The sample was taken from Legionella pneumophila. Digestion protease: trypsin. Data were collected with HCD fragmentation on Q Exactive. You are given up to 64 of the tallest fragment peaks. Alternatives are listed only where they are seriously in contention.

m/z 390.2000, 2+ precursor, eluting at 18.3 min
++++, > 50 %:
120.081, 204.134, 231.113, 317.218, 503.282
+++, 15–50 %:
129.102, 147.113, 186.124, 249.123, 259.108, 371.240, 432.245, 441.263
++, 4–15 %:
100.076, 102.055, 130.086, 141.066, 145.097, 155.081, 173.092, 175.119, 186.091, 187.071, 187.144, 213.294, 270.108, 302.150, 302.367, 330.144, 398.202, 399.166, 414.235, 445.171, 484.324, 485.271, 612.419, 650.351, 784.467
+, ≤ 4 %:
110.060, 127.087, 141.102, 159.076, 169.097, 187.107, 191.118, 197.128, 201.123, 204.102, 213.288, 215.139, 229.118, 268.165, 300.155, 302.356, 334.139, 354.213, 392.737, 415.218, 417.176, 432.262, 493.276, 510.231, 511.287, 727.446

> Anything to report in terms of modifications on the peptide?
No.

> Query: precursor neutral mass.
The calculation (m/z − 1.00728) × 2 returns 778.385 Da.

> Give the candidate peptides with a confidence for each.
EFADLGK
Confidence: secure, 99%
Close rivals: none

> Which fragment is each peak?
102.055 -> a1+; 120.081 -> Imm-F; 129.102 -> y1-H2O+; 130.086 -> y1-NH3+; 147.113 -> y1+; 159.076 -> int(AD-CO); 186.124 -> y2-H2O+; 187.071 -> int(AD); 187.107 -> y2-NH3+; 201.123 -> int(DL-CO); 204.134 -> y2+; 229.118 -> int(DL); 249.123 -> a2+; 259.108 -> b2-H2O+; 300.155 -> int(ADL); 317.218 -> y3+; 330.144 -> b3-H2O+; 334.139 -> int(FAD); 414.235 -> y4-H2O+; 415.218 -> y4-NH3+; 432.245 -> y4+; 445.171 -> b4-H2O+; 485.271 -> y5-H2O+; 503.282 -> y5+; 650.351 -> y6+

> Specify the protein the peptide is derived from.
Outer membrane beta-barrel protein (O6C86_01970, A0AAP3HBY8), residues 221 to 227 (other genes whose proteins hold it: 5).

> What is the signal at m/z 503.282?
The identity of the m/z 503.282 peak is y5+: the last 5 residues (ADLGK), charge 1+.

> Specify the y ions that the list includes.
y1, y2, y3, y4, y5 and y6.